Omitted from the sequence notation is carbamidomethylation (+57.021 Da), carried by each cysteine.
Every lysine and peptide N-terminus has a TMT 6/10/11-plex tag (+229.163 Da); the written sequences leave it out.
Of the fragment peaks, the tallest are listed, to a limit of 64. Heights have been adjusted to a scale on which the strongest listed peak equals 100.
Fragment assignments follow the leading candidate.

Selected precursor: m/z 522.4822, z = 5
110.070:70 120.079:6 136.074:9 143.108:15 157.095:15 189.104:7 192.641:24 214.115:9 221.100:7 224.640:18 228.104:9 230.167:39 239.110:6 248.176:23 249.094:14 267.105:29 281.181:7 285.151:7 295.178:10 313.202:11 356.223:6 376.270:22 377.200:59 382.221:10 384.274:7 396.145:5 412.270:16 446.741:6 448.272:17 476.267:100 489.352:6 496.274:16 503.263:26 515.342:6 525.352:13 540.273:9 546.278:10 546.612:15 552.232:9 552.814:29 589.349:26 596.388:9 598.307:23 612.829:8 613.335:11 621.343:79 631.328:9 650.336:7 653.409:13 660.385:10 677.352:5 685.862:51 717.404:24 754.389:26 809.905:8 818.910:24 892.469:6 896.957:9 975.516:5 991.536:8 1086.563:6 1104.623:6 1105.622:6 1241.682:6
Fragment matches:
| m/z | ion |
|---|---|
| 476.267 | b2 |
| 621.343 | y8^2+ |
| 110.070 | imm. H |
| 377.200 | b1 |
| 685.862 | y9^2+ |
| 230.167 | intact tag |
| 552.814 | y7^2+ |
| 267.105 | internal-EH |
| 589.349 | b3 |
| 754.389 | y10^2+ |
| 503.263 | y10^3+ |
| 818.910 | y11^2+ |
| 717.404 | b5 |
| 598.307 | y13^3+ |
| 376.270 | y1 |
| 448.272 | a2 |
| 496.274 | y6^2+ |
| 412.270 | b2-CH4SO |
| 546.612 | y11^3+ iso1 |
| 157.095 | internal-GV |
| 249.094 | internal-EH-H2O |
| 653.409 | b5-CH4SO |
| 525.352 | b3-CH4SO |
| 613.335 | y8-NH3^2+ iso1 |
| 546.278 | y11^3+ |
| 382.221 | y4^2+ |
| 660.385 | b4 |
| 896.957 | y13^2+ |
| 596.388 | b4-CH4SO |
| 631.328 | y14^3+ |
| 214.115 | internal-GVG |
| 612.829 | y8-NH3^2+ |
| 991.536 | y6 |
| 809.905 | y11-H2O^2+ |
| 650.336 | y15^3+ |
| 285.151 | internal-AGVG |
| 1105.622 | y7 iso1 |
| 239.110 | internal-EH-CO |
| 892.469 | y5 |
| 515.342 | y2-NH3 |
| 1241.682 | y8 |
| 1104.623 | y7 |
| 446.741 | y5^2+ |
| 396.145 | internal-EHE |
| 677.352 | y9-NH3^2+ |
Leading candidate: M[Oxidation]VLAGVGVEHEHLVECARK
Confidence: 99%
Formula: C107[13C]8H192N30[15N]2O32S2
Matched intensity: 83%
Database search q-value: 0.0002
Measured neutral mass: 2607.375 Da

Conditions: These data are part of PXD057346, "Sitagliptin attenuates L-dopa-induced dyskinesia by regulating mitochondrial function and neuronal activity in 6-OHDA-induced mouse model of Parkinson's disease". This sample is of Mus musculus origin. The sample: run type: fraction series; material: striatum; mixed conditions: vehicle + L-dopa and sitagliptin + L-dopa; fraction: fraction 09. Digestion was done with trypsin. The fragmentation method was HCD, and the measurements were made on Orbitrap Exploris 240.